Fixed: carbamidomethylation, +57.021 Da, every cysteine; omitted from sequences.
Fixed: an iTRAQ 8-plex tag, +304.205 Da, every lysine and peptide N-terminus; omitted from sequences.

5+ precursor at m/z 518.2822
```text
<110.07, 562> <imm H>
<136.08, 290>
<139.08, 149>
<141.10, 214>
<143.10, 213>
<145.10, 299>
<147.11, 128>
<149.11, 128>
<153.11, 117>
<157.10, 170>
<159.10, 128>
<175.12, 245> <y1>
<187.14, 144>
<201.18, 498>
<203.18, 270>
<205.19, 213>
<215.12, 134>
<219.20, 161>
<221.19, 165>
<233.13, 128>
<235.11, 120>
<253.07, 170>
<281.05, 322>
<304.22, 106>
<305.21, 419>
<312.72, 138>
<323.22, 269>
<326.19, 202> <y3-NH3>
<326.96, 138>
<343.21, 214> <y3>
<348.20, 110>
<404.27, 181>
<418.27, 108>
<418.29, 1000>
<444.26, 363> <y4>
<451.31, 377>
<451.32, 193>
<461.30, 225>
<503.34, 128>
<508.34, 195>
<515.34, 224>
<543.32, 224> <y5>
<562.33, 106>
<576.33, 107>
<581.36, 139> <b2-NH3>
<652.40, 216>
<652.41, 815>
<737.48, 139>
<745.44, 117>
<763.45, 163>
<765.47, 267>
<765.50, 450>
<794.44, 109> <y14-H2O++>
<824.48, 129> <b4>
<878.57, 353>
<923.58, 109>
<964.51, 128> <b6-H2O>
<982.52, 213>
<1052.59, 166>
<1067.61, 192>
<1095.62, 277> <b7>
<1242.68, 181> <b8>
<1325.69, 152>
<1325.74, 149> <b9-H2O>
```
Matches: {"RHPETGLFTLQSELMVTPAR": "fairly confident"}
Chemical formula: C107[13C]7H187N32[15N]O33S
Share of listed intensity explained: 20%
Bond coverage: 7 of 19
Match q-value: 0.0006
Measured neutral mass: 2586.375 Da
Order not fixed by the main ion series: R1-E4, T5-L7, T9-M15, P18-A19

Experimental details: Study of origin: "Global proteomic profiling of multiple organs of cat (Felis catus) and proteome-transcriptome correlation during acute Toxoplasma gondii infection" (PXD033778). Material from Felis catus was analysed. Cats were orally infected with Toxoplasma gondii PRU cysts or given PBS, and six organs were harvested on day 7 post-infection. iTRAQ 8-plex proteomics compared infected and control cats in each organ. Sample conditions: time: 7 days post-infection. Digested with trypsin. Instrument used: TripleTOF 5600.